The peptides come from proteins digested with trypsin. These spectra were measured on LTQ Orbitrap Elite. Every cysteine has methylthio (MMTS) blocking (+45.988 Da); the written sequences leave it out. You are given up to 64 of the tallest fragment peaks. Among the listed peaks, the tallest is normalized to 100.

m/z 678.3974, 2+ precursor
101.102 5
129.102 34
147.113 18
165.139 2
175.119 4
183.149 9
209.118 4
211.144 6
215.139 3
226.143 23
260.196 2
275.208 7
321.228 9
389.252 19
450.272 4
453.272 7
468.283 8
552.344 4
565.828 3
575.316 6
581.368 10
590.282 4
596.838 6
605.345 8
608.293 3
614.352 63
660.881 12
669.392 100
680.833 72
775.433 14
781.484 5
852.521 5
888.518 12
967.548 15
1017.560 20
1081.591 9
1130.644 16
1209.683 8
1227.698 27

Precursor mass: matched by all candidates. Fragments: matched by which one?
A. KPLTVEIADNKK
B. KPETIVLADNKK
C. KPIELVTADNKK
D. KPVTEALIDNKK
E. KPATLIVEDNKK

KPIELVTADNKK (C).

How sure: 99%
Annotated peaks: 129.102 -> y1-H2O, 147.113 -> y1, 183.149 -> int. PI-CO, 211.144 -> int. PI, 275.208 -> y2, 321.228 -> b3-H2O, 389.252 -> y3, 450.272 -> b4-H2O, 453.272 -> int. PIEL, 468.283 -> b4, 552.344 -> int. PIELV, 565.828 -> y10 2+, 575.316 -> y5, 581.368 -> b5, 596.838 -> b11-NH3 2+, 605.345 -> b11 2+, 614.352 -> y11 2+, 669.392 -> precursor-H2O 2+, 775.433 -> y7, 781.484 -> b7, 852.521 -> b8, 888.518 -> y8, 967.548 -> b9, 1017.560 -> y9, 1081.591 -> b10, 1130.644 -> y10, 1209.683 -> b11, 1227.698 -> y11